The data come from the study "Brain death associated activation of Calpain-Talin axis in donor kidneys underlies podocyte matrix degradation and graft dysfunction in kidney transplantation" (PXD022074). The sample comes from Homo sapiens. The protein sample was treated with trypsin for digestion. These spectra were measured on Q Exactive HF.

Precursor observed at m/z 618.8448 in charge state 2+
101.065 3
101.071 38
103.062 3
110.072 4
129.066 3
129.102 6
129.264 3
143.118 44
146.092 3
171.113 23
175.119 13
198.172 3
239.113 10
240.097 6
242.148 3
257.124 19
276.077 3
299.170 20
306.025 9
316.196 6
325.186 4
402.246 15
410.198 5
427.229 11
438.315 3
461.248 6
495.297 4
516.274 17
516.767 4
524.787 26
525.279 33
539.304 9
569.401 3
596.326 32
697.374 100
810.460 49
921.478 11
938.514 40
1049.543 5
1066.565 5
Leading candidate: GLQQITGHGGLR
Estimated confidence: confident
Mods: none
Calculated mass: 1235.6735 Da
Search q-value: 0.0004
Protein: NADH dehydrogenase [ubiquinone] 1 alpha subcomplex subunit 12 (NDUFA12, Q9UI09)
Observed mass: 1235.675 Da
Fragment annotation: 101.071 = Imm-Q, 110.072 = Imm-H, 143.118 = a(2), 171.113 = b(2), 175.119 = y(1), 242.148 = internal LQ, 257.124 = internal QQ, 299.170 = b(3), 402.246 = y(4), 410.198 = b(4)-NH3, 427.229 = b(4), 461.248 = y(9)-NH3++, 524.787 = y(10)-H2O++, 525.279 = y(10)-NH3++, 539.304 = y(5), 596.326 = y(6), 697.374 = y(7), 810.460 = y(8), 938.514 = y(9), 1049.543 = y(10)-NH3, 1066.565 = y(10)